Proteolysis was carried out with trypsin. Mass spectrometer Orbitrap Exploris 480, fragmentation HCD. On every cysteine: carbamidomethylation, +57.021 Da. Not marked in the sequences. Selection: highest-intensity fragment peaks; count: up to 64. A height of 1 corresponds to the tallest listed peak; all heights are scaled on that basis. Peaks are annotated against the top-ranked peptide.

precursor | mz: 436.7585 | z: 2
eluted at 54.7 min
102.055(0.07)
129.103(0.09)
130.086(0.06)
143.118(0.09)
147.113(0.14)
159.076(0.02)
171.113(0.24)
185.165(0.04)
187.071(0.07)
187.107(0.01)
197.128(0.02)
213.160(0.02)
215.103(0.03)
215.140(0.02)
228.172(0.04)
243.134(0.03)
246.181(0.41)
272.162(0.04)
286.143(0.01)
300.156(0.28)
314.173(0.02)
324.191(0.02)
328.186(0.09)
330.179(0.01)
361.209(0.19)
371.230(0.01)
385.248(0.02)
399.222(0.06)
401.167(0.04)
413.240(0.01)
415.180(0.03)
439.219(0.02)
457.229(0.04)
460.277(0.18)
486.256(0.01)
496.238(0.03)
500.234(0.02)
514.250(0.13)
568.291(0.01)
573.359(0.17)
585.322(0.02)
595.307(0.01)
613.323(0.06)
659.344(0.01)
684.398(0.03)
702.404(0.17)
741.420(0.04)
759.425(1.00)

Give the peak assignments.
- y7+, 759.43
- y2+, 246.18
- b3+, 300.16
- b2+, 171.11
- y3+, 361.21
- y4+, 460.28
- y5+, 573.36
- y6+, 702.40
- y1+, 147.11
- int. IVD, 328.19
- a2+, 143.12
- y1-H2O+, 129.10
- int. GE, 187.07
- imm(E), 102.06
- int. GEIV, 399.22
- y1-NH3+, 130.09
- int. EIVD, 457.23
- a3+, 272.16
- int. IV-CO, 185.17
- y7-H2O+, 741.42
- y2-H2O+, 228.17
- int. VD, 215.10
- int. EI, 243.13
- y6-H2O+, 684.40
- int. IV, 213.16
- int. EI-CO, 215.14
- int. VDV, 314.17
- int. GE-CO, 159.08
- b4+, 413.24
- int. VD-CO, 187.11

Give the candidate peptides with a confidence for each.
IGEIVDVK
Match confidence: 99%
Runners-up: n/a